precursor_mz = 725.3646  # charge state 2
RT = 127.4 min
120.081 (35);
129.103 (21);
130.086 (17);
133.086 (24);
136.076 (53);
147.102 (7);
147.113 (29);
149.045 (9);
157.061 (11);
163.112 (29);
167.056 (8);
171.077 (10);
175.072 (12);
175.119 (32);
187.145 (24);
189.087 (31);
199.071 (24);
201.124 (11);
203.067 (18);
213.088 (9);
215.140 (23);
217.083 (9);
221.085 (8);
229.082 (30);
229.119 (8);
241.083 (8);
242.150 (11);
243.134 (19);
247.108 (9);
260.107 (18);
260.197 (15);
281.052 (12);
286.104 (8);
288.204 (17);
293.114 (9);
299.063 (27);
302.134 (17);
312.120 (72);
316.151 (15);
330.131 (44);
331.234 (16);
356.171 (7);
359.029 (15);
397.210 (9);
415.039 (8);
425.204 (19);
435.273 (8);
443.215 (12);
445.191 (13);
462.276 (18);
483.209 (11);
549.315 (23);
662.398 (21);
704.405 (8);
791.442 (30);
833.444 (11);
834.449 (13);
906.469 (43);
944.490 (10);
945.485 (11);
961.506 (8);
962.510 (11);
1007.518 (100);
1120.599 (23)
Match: (ac)-ADTLTDEINFLR, high, 90%
Elemental formula: C63H100N16O23
Calculated monoisotopic mass: 1448.7147 Da
Explained intensity: 53%
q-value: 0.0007
Precursor neutral mass: 1448.715 Da
Matched peaks:
ion	m/z
y1	175.119
y2	288.204
y3	435.273
y4	549.315
y5	662.398
y6	791.442
y7	906.469
y8	1007.518
y9	1120.599
b2	229.082
b3	330.131
b4	443.215
b3-H2O	312.120
b4-H2O	425.204
a3	302.134
internal-TL-CO	187.145
internal-DT-CO	189.087
internal-DT-H2O	199.071
internal-TL	215.140
internal-DT	217.083
internal-EI	243.134
Imm-F	120.081

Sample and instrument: Sampled organism(s): Homo sapiens. Sample details: strain: MOLM-14; material: cells; genotype: NRAS G12C; extract: multiplexed kinase inhibitor bead enrichment. enzyme=trypsin. Spectra were acquired by HCD fragmentation; the instrument was Q Exactive HF.